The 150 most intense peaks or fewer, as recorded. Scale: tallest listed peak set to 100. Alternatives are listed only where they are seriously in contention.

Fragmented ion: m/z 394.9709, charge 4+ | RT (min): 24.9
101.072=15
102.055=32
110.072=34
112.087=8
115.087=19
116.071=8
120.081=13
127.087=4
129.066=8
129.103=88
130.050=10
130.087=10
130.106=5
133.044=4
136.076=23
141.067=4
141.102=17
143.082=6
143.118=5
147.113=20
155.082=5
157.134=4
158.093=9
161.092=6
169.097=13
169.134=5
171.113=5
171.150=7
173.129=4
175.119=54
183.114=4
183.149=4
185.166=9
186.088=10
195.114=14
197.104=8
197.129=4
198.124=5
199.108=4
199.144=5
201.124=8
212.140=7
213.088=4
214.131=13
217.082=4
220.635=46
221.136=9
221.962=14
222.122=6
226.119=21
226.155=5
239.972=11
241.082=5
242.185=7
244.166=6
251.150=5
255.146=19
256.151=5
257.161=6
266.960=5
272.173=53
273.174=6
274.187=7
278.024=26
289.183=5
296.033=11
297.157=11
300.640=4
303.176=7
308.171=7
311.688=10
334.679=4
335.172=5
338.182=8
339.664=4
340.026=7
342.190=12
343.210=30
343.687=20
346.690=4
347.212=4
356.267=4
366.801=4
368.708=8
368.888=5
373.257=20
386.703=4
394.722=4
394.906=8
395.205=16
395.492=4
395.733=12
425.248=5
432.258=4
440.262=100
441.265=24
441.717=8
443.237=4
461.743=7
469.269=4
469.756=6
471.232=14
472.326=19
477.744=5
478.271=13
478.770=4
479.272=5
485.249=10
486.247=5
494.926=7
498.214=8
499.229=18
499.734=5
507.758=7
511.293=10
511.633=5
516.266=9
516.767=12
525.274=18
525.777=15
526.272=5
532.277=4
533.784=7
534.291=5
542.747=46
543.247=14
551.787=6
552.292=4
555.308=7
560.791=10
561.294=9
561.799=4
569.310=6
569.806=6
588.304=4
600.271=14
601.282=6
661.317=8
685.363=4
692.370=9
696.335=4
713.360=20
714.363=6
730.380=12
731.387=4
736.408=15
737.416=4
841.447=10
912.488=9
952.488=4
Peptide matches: {"GRQEELKPQAPAPR": 0.99}
Formula: C67H113N23O21; Precursor error: +4.0 ppm; Intensity explained: 39%; Measured neutral mass: 1575.854 Da; Residues the ladder does not order: G1-R2
Ions assigned: Imm-Q 101.072; Imm-E 102.055; Imm-R-NH3 112.087; y1-NH3 158.093; y1 175.119; b2-NH3 197.104; b2 214.131; y4++ 220.635; y4++ M+1 221.136; y2-NH3 255.146; y2-NH3 M+1 256.151; y2 272.173; y2 M+1 273.174; PQA internal 297.157; b5++ 300.640; b3 342.190; y3 343.210; y7++ 368.708; KPQA internal 425.248; y4 440.262; y4 M+1 441.265; a4 443.237; b8++ 469.756; b4 471.232; y5 511.293; b9-NH3++ 525.274; b9-NH3++ M+1 525.777; b9++ 533.784; b9++ M+1 534.291; b10-NH3++ 560.791; b10-NH3++ M+1 561.294; b10-NH3++ M+2 561.799; b10++ 569.310; b5 600.271; a6 685.363; b6-NH3 696.335; b6 713.360; b6 M+1 714.363; y7 736.408; y7 M+1 737.416; b7 841.447

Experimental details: Proteolysis: trypsin. Mass spectrometer Q Exactive, fragmentation HCD.